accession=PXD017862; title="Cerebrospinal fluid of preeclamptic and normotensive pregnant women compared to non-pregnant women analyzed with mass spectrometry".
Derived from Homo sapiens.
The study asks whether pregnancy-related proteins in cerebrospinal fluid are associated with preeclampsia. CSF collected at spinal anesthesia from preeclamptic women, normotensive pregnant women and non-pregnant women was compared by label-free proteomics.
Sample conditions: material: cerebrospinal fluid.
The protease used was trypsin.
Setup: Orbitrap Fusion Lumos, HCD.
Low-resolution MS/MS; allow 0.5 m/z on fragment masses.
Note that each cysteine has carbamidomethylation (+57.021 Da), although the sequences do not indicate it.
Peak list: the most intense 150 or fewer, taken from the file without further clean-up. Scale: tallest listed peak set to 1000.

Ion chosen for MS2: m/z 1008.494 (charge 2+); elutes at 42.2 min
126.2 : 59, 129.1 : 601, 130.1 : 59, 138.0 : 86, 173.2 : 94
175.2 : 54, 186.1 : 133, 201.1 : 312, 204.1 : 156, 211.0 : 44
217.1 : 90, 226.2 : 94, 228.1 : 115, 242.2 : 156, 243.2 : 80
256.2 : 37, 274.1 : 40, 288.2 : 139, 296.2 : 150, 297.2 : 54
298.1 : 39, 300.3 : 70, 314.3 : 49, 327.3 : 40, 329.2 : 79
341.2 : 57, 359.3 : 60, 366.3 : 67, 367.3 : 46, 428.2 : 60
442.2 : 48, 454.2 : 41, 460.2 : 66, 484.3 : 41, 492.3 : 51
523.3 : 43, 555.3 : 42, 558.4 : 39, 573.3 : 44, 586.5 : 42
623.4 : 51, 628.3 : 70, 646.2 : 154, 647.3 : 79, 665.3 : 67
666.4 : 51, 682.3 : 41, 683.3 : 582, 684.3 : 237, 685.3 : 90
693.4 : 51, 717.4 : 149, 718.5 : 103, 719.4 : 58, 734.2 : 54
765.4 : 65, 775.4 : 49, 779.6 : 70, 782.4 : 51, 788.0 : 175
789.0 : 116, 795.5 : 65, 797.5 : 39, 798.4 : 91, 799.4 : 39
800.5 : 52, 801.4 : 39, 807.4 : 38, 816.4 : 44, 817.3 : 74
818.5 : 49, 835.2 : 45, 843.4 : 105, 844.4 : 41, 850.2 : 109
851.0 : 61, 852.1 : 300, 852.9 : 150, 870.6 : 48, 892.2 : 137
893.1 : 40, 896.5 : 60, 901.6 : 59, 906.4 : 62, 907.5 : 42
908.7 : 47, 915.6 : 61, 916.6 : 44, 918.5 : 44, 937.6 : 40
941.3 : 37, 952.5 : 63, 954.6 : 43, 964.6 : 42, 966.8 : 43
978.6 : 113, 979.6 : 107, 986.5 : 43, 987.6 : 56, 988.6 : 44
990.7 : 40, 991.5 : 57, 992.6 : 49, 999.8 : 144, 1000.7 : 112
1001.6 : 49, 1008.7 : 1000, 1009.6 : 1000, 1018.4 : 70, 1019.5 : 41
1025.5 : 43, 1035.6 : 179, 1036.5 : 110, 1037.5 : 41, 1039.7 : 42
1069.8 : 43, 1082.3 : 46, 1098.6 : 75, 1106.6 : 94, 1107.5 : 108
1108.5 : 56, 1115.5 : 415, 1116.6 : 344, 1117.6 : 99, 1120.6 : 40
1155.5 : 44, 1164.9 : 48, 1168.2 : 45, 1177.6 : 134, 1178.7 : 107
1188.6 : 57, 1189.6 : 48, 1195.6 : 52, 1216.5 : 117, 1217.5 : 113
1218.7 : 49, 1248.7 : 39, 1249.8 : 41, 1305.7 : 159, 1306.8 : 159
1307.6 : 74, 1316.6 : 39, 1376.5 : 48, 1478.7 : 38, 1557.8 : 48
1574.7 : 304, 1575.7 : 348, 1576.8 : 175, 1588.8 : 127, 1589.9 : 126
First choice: ISIKPTCTPGWQ[Deamidated]GWNNR
How sure: 0.75
Alternatives: ISIKPTCTPGWQGWNN[Deamidated]R, 0.15; ISIKPTCTPGWQGWN[Deamidated]NR, 0.05
Positional isomers that this scan does not fully resolve.
Ion assignments, taking the likeliest candidate: 1115.5 [y9]; 1575.7 [y13 M+1]; 1116.6 [y9 M+1]; 201.1 [b2]; 1574.7 [y13]; 852.1 [y14++]; 788.0 [y13++]; 646.2 [y5]; 296.2 [b3-H2O]; 999.8 [precursor-H2O++]; 1216.5 [y10]; 1217.5 [y10 M+1]; 173.2 [a2]; 647.3 [y5 M+1]; 628.3 [y5-H2O]; 1018.4 [y8]; 901.6 [b8]; 175.2 [y1]; 800.5 [b7]; 782.4 [b7-H2O]; 623.4 [b6-NH3]; 314.3 [b3]; 775.4 [y6]; 442.2 [b4]; 1376.5 [y11]; 1557.8 [y13-NH3]; 1019.5 [y8 M+1]; 558.4 [y9++]